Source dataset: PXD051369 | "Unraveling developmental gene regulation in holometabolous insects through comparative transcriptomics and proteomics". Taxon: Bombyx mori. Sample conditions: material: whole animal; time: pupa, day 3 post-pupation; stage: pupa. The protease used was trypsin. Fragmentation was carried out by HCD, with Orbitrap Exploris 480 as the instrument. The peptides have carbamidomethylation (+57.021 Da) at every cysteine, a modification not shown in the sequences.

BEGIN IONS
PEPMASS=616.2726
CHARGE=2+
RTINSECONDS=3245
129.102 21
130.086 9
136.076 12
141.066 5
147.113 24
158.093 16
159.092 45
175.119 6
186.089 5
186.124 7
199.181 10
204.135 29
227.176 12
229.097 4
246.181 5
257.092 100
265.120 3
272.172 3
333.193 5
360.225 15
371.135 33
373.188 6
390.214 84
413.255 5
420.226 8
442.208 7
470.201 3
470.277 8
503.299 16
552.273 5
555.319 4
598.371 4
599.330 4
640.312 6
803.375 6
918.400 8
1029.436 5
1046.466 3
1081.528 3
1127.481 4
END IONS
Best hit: NAQDYGYSWK
Reliability: high
Other contenders: -
Mods: none | Elemental formula: C56H74N14O18 | Calculated monoisotopic mass: 1230.5306 Da | Error: +0.1 ppm | Matched intensity: 31% | Backbone bonds with an ion: 7 of 9 | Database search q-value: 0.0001 | Organism: Bombyx mori | Order not shown by the fragments: N1-A2, G6-Y7
Labelled peaks: 147.113 y1 | 333.193 y2 | 420.226 y3 | 640.312 y5 | 803.375 y6 | 918.400 y7 | 1046.466 y8 | 186.089 b2 | 129.102 y1-H2O | 130.086 y1-NH3 | 1029.436 y8-NH3 | 158.093 a2 | 136.076 imm(Y) | 159.092 imm(W)